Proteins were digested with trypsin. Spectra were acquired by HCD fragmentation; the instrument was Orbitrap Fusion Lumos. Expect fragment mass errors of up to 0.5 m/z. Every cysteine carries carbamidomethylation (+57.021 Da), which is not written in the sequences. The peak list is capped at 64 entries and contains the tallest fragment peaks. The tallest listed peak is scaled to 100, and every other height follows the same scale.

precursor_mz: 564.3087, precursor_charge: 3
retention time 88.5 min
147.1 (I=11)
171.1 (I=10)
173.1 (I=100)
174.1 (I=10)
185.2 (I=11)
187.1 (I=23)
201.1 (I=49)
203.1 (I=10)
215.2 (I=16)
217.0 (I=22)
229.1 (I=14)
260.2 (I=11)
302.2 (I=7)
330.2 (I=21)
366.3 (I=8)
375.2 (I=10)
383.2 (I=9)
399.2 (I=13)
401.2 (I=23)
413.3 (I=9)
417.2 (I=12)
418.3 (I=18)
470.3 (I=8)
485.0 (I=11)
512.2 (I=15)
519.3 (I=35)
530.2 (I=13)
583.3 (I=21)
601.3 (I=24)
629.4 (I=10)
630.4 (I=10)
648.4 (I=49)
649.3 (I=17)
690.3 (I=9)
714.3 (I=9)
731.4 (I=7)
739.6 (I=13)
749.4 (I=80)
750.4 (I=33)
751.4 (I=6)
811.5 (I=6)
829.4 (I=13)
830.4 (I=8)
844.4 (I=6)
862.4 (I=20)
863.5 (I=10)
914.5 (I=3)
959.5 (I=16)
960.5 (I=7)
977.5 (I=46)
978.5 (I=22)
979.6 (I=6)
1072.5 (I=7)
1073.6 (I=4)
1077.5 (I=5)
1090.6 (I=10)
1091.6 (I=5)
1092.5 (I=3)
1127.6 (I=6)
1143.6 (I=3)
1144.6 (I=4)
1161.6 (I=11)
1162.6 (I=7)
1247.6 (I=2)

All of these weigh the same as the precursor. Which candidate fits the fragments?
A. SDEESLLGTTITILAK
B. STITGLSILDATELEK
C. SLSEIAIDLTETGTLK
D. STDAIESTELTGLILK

The answer is C. Matched b and y ions: 5 for A, 4 for B, 17 for C and 4 for D.

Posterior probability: 0.99
Labelled peaks: 147.1 is y1, 173.1 is a2, 201.1 is b2, 260.2 is y2 or a3, 375.2 is y7(2+), 399.2 is b4-H2O, 401.2 is y4-NH3, 417.2 is b4, 418.3 is y4, 512.2 is b5-H2O, 519.3 is y5, 530.2 is b5, 583.3 is b6-H2O, 601.3 is b6, 630.4 is y6-H2O, 648.4 is y6, 649.3 is y6 M+1, 714.3 is b7, 731.4 is y7-H2O, 749.4 is y7, 750.4 is y7 M+1, 811.5 is b8-H2O, 829.4 is b8, 830.4 is b8 M+1, 844.4 is y8-H2O, 862.4 is y8, 863.5 is y8 M+1, 977.5 is y9, 978.5 is y9 M+1, 1072.5 is y10-H2O, 1073.6 is y10-H2O M+1, 1090.6 is y10, 1091.6 is y10 M+1, 1143.6 is y11-H2O, 1161.6 is y11, 1162.6 is y11 M+1